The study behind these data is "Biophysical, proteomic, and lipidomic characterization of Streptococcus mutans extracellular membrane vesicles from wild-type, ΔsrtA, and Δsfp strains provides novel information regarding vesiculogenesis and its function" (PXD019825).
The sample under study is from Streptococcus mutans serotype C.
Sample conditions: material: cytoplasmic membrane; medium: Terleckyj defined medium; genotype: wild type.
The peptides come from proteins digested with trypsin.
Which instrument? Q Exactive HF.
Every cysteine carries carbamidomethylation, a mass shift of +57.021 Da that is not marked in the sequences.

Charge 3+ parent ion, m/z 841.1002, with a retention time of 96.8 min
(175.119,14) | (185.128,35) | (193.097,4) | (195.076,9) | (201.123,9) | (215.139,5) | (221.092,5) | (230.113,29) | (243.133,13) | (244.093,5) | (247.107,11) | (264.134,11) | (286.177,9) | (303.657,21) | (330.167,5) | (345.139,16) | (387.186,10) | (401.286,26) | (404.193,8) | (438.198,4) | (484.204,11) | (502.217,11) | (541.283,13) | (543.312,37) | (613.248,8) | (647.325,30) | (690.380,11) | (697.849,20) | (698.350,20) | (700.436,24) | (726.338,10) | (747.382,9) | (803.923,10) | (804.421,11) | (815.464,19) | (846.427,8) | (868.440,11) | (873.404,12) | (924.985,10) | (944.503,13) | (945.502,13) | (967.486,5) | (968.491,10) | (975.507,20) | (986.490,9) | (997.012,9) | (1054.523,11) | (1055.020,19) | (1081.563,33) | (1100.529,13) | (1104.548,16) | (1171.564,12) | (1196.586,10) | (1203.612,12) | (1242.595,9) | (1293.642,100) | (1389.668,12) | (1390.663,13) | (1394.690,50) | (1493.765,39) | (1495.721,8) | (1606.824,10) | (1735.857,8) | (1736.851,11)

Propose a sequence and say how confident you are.
AITQDGSIEIVTPDHEDALDILR [high]

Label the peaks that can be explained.
175.119 y1
401.286 y3
700.436 y6
815.464 y7
944.503 y8
1081.563 y9
541.283 y9 2+
1196.586 y10
1293.642 y11
647.325 y11 2+
1394.690 y12
697.849 y12 2+
1493.765 y13
747.382 y13 2+
1606.824 y14
803.923 y14 2+
868.440 y15 2+
924.985 y16 2+
968.491 y17 2+
997.012 y18 2+
1054.523 y19 2+
185.128 b2
286.177 b3
201.123 int SI
215.139 int IT
230.113 int TQ
243.133 int IE
244.093 int QD
330.167 int SIE
345.139 int TQD
387.186 int GSIE
698.350 y12 2+ isotope
804.421 y14 2+ isotope
945.502 y8 isotope
1055.020 y19 2+ isotope
Probable co-eluting peptide: GYAGMVEGDIFPLDAK, 2+, precursor 841.91. Ions: b2 221.092, y5 543.312, y6 690.380, y9 975.507, y10 1104.548